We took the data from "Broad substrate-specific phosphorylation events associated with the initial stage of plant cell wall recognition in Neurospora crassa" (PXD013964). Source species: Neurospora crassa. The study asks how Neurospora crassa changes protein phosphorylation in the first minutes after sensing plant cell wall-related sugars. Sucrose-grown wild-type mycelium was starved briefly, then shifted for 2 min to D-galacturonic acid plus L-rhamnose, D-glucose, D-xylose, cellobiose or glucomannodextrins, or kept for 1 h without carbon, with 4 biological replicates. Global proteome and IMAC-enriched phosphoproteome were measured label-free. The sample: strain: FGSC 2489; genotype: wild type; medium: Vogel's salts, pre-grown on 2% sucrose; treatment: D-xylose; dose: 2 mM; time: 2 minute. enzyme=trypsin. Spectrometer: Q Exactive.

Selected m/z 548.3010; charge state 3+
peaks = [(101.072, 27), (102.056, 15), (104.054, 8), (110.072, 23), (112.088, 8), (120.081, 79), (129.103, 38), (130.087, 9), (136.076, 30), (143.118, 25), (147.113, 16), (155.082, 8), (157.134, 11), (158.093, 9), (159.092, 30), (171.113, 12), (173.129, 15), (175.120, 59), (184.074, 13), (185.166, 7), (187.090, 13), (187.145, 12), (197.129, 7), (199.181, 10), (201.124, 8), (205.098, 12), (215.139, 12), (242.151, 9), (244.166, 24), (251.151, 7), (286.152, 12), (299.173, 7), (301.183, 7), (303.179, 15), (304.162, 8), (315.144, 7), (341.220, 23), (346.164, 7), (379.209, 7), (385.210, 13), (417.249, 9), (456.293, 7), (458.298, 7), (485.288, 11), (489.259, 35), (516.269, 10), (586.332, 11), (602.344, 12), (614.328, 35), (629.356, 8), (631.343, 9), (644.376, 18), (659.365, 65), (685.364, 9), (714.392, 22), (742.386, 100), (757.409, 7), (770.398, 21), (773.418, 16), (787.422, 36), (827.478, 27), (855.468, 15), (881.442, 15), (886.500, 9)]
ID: AHHLGLQLENLLER
Posterior probability: 90%
Molecular formula: C72H119N23O21; Explained intensity: 21%; Bonds covered: 9 of 13; From protein: Filamentation protein (NCU16652, U9W303); Location: 452-465; Species: Neurospora crassa; Precursor neutral mass: 1641.881 Da
Annotation: 175.120 y(1)+, 101.072 immonium Q, 110.072 immonium H, 644.376 y(5)+, 773.418 y(6)+, 102.056 immonium E, 286.152 y(2)-H2O+, 516.269 b(5)+, 158.093 y(1)-NH3+, 886.500 y(7)+, 417.249 y(3)+, 629.356 b(6)+, 304.162 y(2)+, 112.088 immonium R-NH3, 757.409 b(7)+, 346.164 b(3)+, 379.209 b(7)++
Further peaks fit a co-eluting peptide: RQSLEAGLQGLWQR (3+, m/z 547.97): 303.179 y(2)+, 485.288 b(4)+, 489.259 y(3)+, 602.344 y(4)+, 614.328 b(5)+, 659.365 y(5)+, 685.364 b(6)+, 742.386 b(7)+, 787.422 y(6)+, 855.468 b(8)+